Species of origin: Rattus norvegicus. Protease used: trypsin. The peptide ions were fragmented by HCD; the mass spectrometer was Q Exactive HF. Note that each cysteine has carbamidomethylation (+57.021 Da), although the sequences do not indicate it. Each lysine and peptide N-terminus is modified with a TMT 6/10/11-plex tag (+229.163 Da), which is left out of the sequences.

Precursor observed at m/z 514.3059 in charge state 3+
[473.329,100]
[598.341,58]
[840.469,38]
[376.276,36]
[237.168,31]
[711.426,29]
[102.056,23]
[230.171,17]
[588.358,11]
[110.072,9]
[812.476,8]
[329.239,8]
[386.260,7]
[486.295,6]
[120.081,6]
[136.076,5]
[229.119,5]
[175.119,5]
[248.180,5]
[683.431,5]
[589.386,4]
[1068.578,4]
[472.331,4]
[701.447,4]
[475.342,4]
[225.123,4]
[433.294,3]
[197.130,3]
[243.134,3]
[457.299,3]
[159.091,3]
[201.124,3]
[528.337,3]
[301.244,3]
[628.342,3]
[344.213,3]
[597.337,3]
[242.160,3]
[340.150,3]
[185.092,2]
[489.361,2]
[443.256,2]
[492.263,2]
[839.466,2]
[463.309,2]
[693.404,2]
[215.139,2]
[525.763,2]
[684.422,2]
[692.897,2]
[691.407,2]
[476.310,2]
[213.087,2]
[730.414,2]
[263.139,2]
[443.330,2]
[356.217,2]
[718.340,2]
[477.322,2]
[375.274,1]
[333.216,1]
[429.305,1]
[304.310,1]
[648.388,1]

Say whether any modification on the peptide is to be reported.
No, there is none to report.

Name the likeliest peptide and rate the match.
VGPDLELDPK
Estimated probability: 99%

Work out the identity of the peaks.
- 102.056: immonium E
- 185.092: internal PD-CO
- 201.124: internal DL-CO
- 213.087: internal PD
- 215.139: internal LE-CO
- 225.123: internal LE-H2O
- 229.119: internal DL
- 230.171: intact tag
- 237.168: y2++
- 243.134: internal LE
- 301.244: a1
- 329.239: b1
- 356.217: internal LEL
- 376.276: y1
- 386.260: b2
- 473.329: y2
- 588.358: y3
- 598.341: b4
- 683.431: y4-H2O
- 701.447: y4
- 711.426: b5
- 812.476: y5-H2O
- 840.469: b6
- 1068.578: b8

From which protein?
Tankyrase 1 binding protein 1 (Tnks1bp1, D3ZF26), residues 1345 to 1354.

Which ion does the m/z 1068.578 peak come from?
The peak at m/z 1068.578 belongs to b8, i.e. the first 8 residues (VGPDLELD), charge 1+.

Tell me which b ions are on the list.
b1, b2, b4, b5, b6 and b8.